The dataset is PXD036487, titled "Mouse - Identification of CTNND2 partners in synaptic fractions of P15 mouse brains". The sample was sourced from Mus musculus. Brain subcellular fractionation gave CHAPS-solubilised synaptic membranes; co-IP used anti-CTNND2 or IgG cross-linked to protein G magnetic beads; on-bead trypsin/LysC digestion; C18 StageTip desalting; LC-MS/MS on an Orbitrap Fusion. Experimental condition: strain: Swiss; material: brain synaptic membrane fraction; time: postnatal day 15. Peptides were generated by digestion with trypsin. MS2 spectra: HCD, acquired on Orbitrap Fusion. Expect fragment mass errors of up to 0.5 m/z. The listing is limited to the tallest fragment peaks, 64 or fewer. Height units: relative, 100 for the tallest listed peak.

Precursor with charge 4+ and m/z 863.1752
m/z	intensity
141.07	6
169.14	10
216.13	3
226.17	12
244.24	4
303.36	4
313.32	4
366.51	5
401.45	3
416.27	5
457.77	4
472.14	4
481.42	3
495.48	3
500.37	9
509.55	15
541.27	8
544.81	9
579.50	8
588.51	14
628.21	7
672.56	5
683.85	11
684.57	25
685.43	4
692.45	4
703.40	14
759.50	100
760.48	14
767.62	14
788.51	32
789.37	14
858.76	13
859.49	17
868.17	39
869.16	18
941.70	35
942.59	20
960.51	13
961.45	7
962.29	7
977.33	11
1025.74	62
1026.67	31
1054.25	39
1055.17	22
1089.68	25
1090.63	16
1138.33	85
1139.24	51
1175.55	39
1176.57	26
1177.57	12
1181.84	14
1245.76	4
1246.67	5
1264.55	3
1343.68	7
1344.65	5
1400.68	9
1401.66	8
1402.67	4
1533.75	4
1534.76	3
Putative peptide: ASARNPYSLGASPAGPAFGGSPATSMEDASEVIRK
Reliability: 99%
Close rivals: n/a
Elemental formula: C147H233N43O51S
Calculated mass: 3448.6681 Da
Precursor error: +1.0 ppm
Matched intensity: 65%
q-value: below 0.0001
From protein: Kinesin-like protein KIF21B (Kif21b, Q9QXL1)
Protein's organism: Mus musculus
Precursor neutral mass: 3448.672 Da
Order not shown by the fragments: A1-N5, P6-L9, G19-S21, P22-T24, S25-A29, S30-V32, R34-K35
Ions assigned: 141.07 b2-H2O, 303.36 y2, 366.51 y6^2+, 416.27 y3, 500.37 b5, 509.55 b10^2+, 544.81 b11^2+, 588.51 b12^2+, 672.56 b14^2+, 703.40 y21^3+, 759.50 y23^3+, 767.62 y14^2+, 788.51 y24^3+, 868.17 y17^2+, 941.70 y18^2+, 960.51 b9, 961.45 b9 isotope, 977.33 y19^2+, 1025.74 y20^2+, 1054.25 y21^2+, 1089.68 y22^2+, 1138.33 y23^2+, 1175.55 b12, 1176.57 b12 isotope, 1181.84 y24^2+, 1245.76 y26^2+, 1246.67 y11-H2O, 1264.55 y11, 1343.68 b14, 1344.65 b14 isotope, 1400.68 b15, 1401.66 b15 isotope, 1533.75 y14, 1534.76 y14 isotope